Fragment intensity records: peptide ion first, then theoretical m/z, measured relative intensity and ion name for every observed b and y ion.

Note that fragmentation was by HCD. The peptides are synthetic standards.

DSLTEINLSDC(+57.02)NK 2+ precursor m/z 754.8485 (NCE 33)
147.11 ... 1000 = y1+
203.07 ... 284 = b2+
261.16 ... 180 = y2+
316.15 ... 233 = b3+
417.20 ... 135 = b4+
421.19 ... 400 = y3+
482.23 ... 223 = y8++
536.21 ... 211 = y4+
546.24 ... 77 = b5+
623.25 ... 566 = y5+
736.33 ... 271 = y6+
850.37 ... 376 = y7+
963.46 ... 229 = y8+
1092.50 ... 130 = y9+
1193.55 ... 154 = y10+

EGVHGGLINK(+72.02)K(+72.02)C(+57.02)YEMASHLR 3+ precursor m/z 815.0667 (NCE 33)
175.12 ... 242 = y1+
187.07 ... 48 = b2+
212.10 ... 7 = b4++
213.13 ... 26 = y3++
256.65 ... 31 = y4++
286.14 ... 15 = b3+
288.20 ... 160 = y2+
292.17 ... 21 = y5++
357.69 ... 37 = y6++
422.21 ... 34 = y7++
423.20 ... 177 = b4+
425.26 ... 177 = y3+
480.22 ... 56 = b5+
503.74 ... 42 = y8++
512.29 ... 393 = y4+
537.24 ... 109 = b6+
539.29 ... 114 = b10++
583.33 ... 510 = y5+
639.35 ... 65 = b11++
650.33 ... 354 = b7+
714.37 ... 778 = y6+
763.41 ... 384 = b8+
800.89 ... 17 = b13++
840.90 ... 8 = y12++
843.41 ... 836 = y7+
877.45 ... 346 = b9+
1006.48 ... 1000 = y8+
1011.00 ... 14 = y16++
1077.57 ... 631 = b10+
1277.68 ... 223 = b11+

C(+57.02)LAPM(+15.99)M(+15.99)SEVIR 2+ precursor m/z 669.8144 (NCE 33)
175.12 ... 551 = y1+
274.12 ... 68 = b2+
288.20 ... 87 = y2+
302.18 ... 30 = y5++
387.27 ... 54 = y3+
449.21 ... 59 = y7++
497.74 ... 1000 = y8++
516.31 ... 48 = y4+
533.26 ... 172 = y9++
603.35 ... 126 = y5+
750.38 ... 134 = y6+
897.42 ... 91 = y7+
994.47 ... 627 = y8+
1065.51 ... 241 = y9+

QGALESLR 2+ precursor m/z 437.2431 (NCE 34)
175.12 ... 1000 = y1+
257.12 ... 51 = b3+
288.20 ... 122 = y2+
370.21 ... 475 = b4+
375.24 ... 357 = y3+
504.28 ... 172 = y4+
688.40 ... 679 = y6+

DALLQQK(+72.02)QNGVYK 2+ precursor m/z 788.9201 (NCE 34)
147.11 ... 384 = y1+
187.07 ... 501 = b2+
300.16 ... 1000 = b3+
310.18 ... 316 = y2+
413.24 ... 149 = b4+
466.27 ... 163 = y4+
580.31 ... 204 = y5+
708.37 ... 240 = y6+
908.48 ... 320 = y7+
1036.54 ... 457 = y8+
1164.60 ... 338 = y9+
1277.68 ... 135 = y10+

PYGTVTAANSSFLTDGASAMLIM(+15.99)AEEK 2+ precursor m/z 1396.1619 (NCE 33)
261.12 ... 455 = b2+
276.16 ... 283 = y2+
318.14 ... 562 = b3+
419.19 ... 723 = b4+
476.24 ... 361 = y4+
518.26 ... 437 = b5+
623.27 ... 1000 = y5+
736.35 ... 514 = y6+
761.38 ... 363 = b8+
849.44 ... 523 = y7+
1049.49 ... 254 = b11+
1138.55 ... 261 = y10+
1266.61 ... 344 = y12+
1482.68 ... 313 = y14+

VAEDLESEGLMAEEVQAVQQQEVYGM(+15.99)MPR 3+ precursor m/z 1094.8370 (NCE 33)
171.11 ... 286 = b2+
175.12 ... 530 = y1+
272.17 ... 923 = y2+
300.16 ... 146 = b3+
403.21 ... 324 = y3+
415.18 ... 299 = b4+
528.27 ... 242 = b5+
607.27 ... 1000 = y5+
657.31 ... 171 = b6+
744.34 ... 203 = b7+
770.33 ... 992 = y6+
869.40 ... 672 = y7+
873.38 ... 191 = b8+
930.41 ... 270 = b9+
998.44 ... 592 = y8+
1043.49 ... 316 = b10+
1126.50 ... 409 = y9+
1174.53 ... 229 = b11+
1245.57 ... 406 = b12+
1254.56 ... 294 = y10+
1382.62 ... 710 = y11+
1481.69 ... 182 = y12+

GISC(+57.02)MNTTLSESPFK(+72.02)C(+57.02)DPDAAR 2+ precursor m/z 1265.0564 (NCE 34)
171.11 ... 47 = b2+
175.12 ... 112 = y1+
246.16 ... 41 = y2+
258.14 ... 31 = b3+
317.19 ... 307 = y3+
432.22 ... 27 = y4+
529.27 ... 1000 = y5+
644.30 ... 85 = y6+

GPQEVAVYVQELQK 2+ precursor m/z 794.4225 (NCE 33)
147.11 ... 343 = y1+
155.08 ... 327 = b2+
275.17 ... 178 = y2+
283.14 ... 488 = b3+
388.26 ... 277 = y3+
412.18 ... 595 = b4+
511.25 ... 192 = b5+
517.30 ... 271 = y4+
582.29 ... 189 = b6+
645.36 ... 310 = y5+
681.36 ... 79 = b7+
744.43 ... 436 = y6+
907.49 ... 618 = y7+
1006.56 ... 481 = y8+
1077.59 ... 1000 = y9+
1176.66 ... 303 = y10+
1305.70 ... 216 = y11+
1433.76 ... 88 = y12+

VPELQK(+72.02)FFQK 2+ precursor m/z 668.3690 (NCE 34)
147.11 ... 699 = y1+
197.13 ... 293 = b2+
275.17 ... 257 = y2+
326.17 ... 247 = b3+
422.24 ... 425 = y3+
569.31 ... 363 = y4+
570.31 ... 164 = y8++
618.83 ... 1000 = y9++
767.43 ... 106 = b6+
769.42 ... 627 = y5+
897.48 ... 495 = y6+
914.50 ... 114 = b7+
1010.57 ... 863 = y7+
1139.61 ... 675 = y8+
1236.66 ... 235 = y9+

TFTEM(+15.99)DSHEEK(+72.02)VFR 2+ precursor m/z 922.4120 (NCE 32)
175.12 ... 663 = y1+
249.12 ... 1000 = b2+
322.19 ... 374 = y2+
350.17 ... 320 = b3+
421.26 ... 281 = y3+
479.21 ... 104 = b4+
483.19 ... 55 = b8++
508.76 ... 40 = y7++
552.28 ... 222 = y8++
609.79 ... 88 = y9++
621.37 ... 527 = y4+
626.25 ... 46 = b5+
683.31 ... 287 = y10++
741.28 ... 32 = b6+
747.83 ... 139 = y11++
750.41 ... 509 = y5+
798.35 ... 700 = y12++
879.46 ... 720 = y6+
965.37 ... 118 = b8+
1016.52 ... 563 = y7+
1094.41 ... 35 = b9+
1103.55 ... 742 = y8+
1218.57 ... 637 = y9+
1223.45 ... 46 = b10+
1365.61 ... 127 = y10+
1423.57 ... 59 = b11+
1494.65 ... 95 = y11+
1522.64 ... 13 = b12+
1595.70 ... 52 = y12+

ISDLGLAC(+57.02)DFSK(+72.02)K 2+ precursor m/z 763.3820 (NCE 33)
147.11 ... 132 = y1+
201.12 ... 398 = b2+
316.15 ... 1000 = b3+
347.23 ... 347 = y2+
429.23 ... 44 = b4+
434.26 ... 438 = y3+
486.26 ... 253 = b5+
581.33 ... 424 = y4+
599.34 ... 28 = b6+
670.38 ... 21 = b7+
696.36 ... 290 = y5+
1097.53 ... 462 = y9+